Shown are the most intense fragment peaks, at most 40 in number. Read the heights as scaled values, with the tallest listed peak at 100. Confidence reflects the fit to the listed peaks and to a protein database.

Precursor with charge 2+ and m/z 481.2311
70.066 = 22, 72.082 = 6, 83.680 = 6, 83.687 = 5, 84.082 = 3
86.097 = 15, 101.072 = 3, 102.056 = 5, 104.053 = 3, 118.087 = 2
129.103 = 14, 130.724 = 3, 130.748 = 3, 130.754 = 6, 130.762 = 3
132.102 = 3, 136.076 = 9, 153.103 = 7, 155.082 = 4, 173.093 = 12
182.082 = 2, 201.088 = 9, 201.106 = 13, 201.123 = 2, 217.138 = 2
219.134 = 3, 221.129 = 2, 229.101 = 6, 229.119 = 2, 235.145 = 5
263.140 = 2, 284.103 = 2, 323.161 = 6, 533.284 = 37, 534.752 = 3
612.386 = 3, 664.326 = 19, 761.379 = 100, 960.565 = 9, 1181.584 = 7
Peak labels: P immonium at 70.066, E immonium at 102.056, M immonium at 104.053, a2 at 173.093, b2 at 201.088, internal-PM-CO at 201.106, internal-PM at 229.101, y2 at 263.140, y5 at 533.284, y6 at 664.326, y7 at 761.379
Shortlist:
- AEPMGGRPF 0.99
Mods: none; Monoisotopic mass: 960.4487 Da; Error: -1.1 ppm; Matched intensity: 62%; Cleavages seen: 4 of 8; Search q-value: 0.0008

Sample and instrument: Origin (species): Homo sapiens. Enzyme: none (no digestion step). What were the spectra measured on? Q Exactive HF.